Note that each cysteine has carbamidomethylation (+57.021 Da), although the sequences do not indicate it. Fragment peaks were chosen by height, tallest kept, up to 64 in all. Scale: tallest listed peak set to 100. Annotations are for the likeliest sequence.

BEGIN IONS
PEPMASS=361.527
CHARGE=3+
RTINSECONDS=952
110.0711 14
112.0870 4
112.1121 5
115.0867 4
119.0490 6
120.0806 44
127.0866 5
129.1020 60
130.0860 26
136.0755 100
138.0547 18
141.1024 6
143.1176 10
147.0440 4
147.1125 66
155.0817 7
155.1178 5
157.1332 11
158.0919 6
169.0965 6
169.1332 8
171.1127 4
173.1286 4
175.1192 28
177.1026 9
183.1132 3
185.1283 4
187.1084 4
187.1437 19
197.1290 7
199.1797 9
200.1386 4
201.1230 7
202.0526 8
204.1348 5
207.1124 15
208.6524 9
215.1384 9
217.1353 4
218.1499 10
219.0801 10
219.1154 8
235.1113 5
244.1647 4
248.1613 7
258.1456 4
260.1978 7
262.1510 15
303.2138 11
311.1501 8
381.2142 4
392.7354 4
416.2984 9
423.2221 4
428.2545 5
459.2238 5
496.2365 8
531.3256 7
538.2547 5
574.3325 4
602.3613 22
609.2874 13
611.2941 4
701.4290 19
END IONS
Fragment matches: y1 at 175.1192, y2 at 303.2138, y3 at 416.2984, y3^2 at 208.6524, y4 at 531.3256, y5 at 602.3613, y6 at 701.4290, y1-17 at 158.0919, y3-17^2 at 200.1386, a2 at 207.1124, imm(R-17) at 112.0870, imm(Y) at 136.0755
Proposed peptide: YAM(ox)VADIKR (0.99)
PTMs: oxidation on M3; Molecular formula: C47H79N13O14S; Calculated monoisotopic mass: 1081.5590 Da; Intensity explained: 30%; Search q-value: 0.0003; Neutral mass: 1081.559 Da; Order not shown by the fragments: Y1-M3

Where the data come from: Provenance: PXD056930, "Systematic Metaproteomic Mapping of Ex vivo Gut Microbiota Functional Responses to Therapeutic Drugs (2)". The sample: organism: human gut metagenome; material: feces (ex vivo cultured gut microbiota). Proteins were digested with trypsin. Instrument used: Orbitrap Exploris 480. Fragmentation used: HCD.